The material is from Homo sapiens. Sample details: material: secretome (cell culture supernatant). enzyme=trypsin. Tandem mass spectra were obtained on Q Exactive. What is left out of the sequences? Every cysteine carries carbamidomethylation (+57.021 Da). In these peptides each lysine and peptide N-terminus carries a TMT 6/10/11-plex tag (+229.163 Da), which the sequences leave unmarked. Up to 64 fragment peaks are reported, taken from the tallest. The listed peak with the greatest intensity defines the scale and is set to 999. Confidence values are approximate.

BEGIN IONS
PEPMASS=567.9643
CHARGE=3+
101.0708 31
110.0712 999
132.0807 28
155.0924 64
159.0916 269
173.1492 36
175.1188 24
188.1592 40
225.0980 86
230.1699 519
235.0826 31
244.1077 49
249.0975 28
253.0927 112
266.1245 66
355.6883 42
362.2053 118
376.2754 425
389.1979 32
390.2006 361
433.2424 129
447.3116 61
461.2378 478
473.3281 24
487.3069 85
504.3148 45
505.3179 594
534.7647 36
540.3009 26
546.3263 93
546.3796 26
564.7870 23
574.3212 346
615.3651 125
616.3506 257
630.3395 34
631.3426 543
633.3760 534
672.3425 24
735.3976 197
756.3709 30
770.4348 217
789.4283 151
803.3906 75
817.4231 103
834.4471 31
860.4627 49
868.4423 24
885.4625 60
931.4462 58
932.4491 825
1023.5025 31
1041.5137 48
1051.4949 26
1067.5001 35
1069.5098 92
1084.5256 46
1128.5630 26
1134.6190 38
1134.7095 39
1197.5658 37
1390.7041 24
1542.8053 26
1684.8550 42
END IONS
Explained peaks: 376.2754 (y1) | 505.3179 (y2) | 633.3760 (y3) | 770.4348 (y4) | 885.4625 (y5) | 1128.5630 (y7) | 564.7870 (y7²⁺) | 390.2006 (b1) | 461.2378 (b2) | 574.3212 (b3) | 631.3426 (b4) | 817.4231 (b5) | 932.4491 (b6) | 1069.5098 (b7) | 1197.5658 (b8) | 487.3069 (y2-H2O) | 615.3651 (y3-H2O) | 616.3506 (y3-NH3) | 868.4423 (y5-NH3) | 1051.4949 (b7-H2O) | 362.2053 (a1) | 433.2424 (a2) | 546.3263 (a3) | 789.4283 (a5) | 1041.5137 (a7) | 225.0980 (int DH-CO) | 244.1077 (int GW) | 253.0927 (int DH) | 266.1245 (int HQ) | 101.0708 (immonium Q) | 110.0712 (immonium H) | 159.0916 (immonium W) | 230.1699 (cleaved tag)
Interpretation: CALGWDHQEK
Confidence: 99%
Could also be: none in contention
Mods: only the fixed ones
Elemental formula: C69[13C]8H118N18[15N]2O21S
Share of listed intensity explained: 86%
Bond coverage: 9 of 9
Residues whose order the peaks leave open: none